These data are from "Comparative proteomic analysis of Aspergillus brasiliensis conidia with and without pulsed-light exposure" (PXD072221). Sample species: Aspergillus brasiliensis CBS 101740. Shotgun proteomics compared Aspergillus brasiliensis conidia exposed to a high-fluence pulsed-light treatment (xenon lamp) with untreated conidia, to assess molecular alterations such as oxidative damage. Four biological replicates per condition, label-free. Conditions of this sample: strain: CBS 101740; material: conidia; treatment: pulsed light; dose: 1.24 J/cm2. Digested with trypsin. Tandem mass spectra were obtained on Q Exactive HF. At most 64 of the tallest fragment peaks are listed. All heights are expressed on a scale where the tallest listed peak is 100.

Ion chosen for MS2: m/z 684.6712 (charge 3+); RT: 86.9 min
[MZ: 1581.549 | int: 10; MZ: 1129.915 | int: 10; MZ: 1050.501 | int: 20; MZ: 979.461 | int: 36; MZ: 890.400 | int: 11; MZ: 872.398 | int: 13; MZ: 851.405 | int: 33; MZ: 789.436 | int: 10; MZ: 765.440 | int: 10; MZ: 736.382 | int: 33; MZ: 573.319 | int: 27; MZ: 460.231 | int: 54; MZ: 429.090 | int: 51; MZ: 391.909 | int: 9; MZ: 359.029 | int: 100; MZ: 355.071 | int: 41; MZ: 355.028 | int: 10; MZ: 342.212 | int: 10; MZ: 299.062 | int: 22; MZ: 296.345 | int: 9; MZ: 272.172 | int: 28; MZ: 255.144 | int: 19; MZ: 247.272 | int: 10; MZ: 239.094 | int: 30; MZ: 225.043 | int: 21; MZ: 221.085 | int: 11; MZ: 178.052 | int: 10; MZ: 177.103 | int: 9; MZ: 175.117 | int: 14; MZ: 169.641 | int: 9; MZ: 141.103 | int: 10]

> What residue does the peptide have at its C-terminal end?
Arginine, R.

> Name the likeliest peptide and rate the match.
LWNDVFNLAQDYIGMPR
Confidence: confident, 99%
Next best: none in contention

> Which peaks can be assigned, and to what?
175.117 y1
255.144 y2-17
272.172 y2
460.231 y4
573.319 y5
736.382 y6
851.405 y7
872.398 b7-17
979.461 y8
1050.501 y9

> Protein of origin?
Malate synthase (ASPBRDRAFT_46355, A0A1L9UBU2), residues 226 to 242.